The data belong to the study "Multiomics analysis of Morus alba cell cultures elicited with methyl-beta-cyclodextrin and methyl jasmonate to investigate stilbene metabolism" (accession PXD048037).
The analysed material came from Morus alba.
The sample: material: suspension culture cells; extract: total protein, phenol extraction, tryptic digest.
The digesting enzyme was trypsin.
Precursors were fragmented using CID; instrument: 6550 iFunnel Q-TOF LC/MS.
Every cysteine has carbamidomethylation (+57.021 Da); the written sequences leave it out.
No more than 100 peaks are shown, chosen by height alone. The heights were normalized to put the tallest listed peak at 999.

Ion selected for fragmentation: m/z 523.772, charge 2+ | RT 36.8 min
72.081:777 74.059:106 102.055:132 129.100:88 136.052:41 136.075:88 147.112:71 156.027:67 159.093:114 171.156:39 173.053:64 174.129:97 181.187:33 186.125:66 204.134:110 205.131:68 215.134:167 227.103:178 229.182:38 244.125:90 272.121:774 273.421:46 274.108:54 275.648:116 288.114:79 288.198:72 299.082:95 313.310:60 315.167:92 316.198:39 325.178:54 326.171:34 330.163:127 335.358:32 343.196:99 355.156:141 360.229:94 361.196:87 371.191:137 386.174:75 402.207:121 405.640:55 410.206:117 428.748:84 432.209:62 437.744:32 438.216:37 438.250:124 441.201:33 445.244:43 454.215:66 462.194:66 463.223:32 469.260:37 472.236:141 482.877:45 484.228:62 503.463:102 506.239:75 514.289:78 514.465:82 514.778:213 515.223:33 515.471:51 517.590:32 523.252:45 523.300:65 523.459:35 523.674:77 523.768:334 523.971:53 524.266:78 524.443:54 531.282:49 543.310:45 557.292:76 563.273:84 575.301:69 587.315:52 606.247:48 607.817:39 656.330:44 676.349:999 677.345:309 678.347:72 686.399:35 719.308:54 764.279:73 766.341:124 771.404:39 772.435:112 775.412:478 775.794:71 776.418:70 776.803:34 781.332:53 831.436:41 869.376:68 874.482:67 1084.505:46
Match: N[Deamidated]GVVTLEEGK [probable, 95%]
Formula: C44H75N11O18 | From protein: Chaperonin 60 subunit beta 2 (L484_005071, W9RVQ7) | Position in protein: 229-238 | Residues the ladder does not order: N1-G2, L6-E8
Fragment matches: {"72.081": "imm V", "74.059": "imm T", "102.055": "imm E", "129.100": "y1-H2O+", "147.112": "y1+", "156.027": "b2-NH3+", "173.053": "b2+", "204.134": "y2+", "244.125": "a3+", "272.121": "b3+", "315.167": "y3-H2O+", "330.163": "y6-NH3++", "343.196": "a4+", "371.191": "b4+", "437.744": "y8++", "472.236": "b5+", "523.768": "p++", "524.266": "p++ M+1", "557.292": "y5-H2O+", "575.301": "y5+", "676.349": "y6+", "775.412": "y7+", "776.418": "y7+ M+1", "874.482": "y8+"}